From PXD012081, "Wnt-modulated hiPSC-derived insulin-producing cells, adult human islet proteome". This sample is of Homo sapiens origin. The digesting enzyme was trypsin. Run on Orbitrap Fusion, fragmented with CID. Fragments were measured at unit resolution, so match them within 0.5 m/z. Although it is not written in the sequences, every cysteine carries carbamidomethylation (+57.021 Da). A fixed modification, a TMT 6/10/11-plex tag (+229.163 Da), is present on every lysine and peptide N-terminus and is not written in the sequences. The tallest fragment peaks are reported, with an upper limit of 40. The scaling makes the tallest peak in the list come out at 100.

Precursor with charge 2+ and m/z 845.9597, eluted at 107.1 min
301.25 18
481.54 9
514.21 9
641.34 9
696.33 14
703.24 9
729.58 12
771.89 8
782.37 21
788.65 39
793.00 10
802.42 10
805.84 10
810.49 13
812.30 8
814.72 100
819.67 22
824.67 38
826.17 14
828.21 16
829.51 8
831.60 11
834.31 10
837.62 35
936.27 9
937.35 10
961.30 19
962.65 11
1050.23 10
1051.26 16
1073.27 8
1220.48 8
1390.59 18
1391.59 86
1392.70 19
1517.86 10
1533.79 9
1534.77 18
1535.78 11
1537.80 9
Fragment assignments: 301.25 b1, 641.34 b4, 696.33 y12^2+, 782.37 y6, 812.30 b6, 936.27 y8, 1390.59 y12
Peptide candidates:
1. APNENGPYFLALR	90%
Formula: C75[13C]4H120N19[15N]O21 | Error: +0.4 ppm | Matched intensity: 13% | Bond coverage: 5 of 12 | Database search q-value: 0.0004 | From protein: Lysosomal phospholipase A and acyltransferase (PLA2G15, Q8NCC3) | Position in protein: 166-178 | Neutral mass: 1689.905 Da | Residues the ladder does not order: P2-E4, Y8-R13